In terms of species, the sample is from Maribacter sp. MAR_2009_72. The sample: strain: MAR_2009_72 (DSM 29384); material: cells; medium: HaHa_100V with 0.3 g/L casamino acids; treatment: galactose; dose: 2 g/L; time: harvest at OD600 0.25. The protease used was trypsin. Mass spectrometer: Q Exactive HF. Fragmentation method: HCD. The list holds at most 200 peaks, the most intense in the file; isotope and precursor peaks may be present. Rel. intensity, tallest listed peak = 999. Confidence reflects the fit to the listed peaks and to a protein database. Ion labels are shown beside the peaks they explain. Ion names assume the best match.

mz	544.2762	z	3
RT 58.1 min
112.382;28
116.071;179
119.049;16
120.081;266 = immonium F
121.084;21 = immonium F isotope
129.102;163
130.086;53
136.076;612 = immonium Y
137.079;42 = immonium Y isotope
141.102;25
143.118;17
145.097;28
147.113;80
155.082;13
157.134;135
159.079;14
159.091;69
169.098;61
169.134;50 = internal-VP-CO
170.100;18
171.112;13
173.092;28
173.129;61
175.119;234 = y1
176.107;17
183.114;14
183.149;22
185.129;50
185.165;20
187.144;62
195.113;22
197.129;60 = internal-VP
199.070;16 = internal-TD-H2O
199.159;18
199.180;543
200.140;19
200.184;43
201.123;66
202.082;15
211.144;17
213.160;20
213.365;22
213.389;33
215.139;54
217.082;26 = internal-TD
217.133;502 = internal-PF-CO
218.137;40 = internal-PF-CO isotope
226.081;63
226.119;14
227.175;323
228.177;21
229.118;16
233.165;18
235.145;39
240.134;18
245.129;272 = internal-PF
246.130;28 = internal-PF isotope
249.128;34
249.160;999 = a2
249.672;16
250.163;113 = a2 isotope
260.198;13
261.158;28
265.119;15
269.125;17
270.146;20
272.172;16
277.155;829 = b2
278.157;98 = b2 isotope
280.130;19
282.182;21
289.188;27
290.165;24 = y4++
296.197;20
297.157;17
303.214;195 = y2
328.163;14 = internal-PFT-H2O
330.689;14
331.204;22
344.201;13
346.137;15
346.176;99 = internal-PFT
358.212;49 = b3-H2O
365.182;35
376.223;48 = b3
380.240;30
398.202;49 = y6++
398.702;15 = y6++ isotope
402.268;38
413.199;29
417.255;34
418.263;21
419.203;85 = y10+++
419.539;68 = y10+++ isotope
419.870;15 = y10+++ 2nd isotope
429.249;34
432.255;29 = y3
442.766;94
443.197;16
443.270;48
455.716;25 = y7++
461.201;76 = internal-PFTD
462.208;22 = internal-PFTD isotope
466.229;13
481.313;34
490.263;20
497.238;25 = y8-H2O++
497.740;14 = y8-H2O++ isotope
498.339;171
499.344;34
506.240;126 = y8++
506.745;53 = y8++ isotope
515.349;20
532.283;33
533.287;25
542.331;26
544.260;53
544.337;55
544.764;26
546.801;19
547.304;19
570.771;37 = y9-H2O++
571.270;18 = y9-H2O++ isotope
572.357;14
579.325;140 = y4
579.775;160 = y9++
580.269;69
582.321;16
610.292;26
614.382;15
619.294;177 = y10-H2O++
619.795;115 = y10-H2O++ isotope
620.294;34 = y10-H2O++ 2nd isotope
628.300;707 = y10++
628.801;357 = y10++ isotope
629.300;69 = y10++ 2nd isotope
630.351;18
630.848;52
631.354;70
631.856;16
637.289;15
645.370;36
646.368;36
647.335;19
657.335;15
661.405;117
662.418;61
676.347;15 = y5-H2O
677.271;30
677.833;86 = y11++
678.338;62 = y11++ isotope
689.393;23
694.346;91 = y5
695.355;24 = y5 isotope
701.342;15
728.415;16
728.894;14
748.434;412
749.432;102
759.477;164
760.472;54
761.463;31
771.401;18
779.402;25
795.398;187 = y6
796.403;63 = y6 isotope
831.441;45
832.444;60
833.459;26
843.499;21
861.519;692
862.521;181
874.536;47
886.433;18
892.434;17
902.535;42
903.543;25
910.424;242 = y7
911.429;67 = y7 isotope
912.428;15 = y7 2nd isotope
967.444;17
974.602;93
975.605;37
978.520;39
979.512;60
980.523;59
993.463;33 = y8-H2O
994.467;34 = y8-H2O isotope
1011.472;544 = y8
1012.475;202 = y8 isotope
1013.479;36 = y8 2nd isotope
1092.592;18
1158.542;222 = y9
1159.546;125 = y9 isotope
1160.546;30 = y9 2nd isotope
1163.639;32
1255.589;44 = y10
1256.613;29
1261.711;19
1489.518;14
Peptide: LYVPFTDTDFEKR
Probability: 99%
Molecular formula: C76H111N17O23
Precursor error: +1.8 ppm
Intensity explained: 57%
Bonds covered: 11 of 12
Stretches of unproven order: L1-Y2
Apparently also in the isolation window: ILLSYPIIR, charge 2, m/z 544.35; its peaks: b2 (227.175), y4 (498.339), y5 (661.405), y6 (748.434), y7 (861.519), y8 (974.602)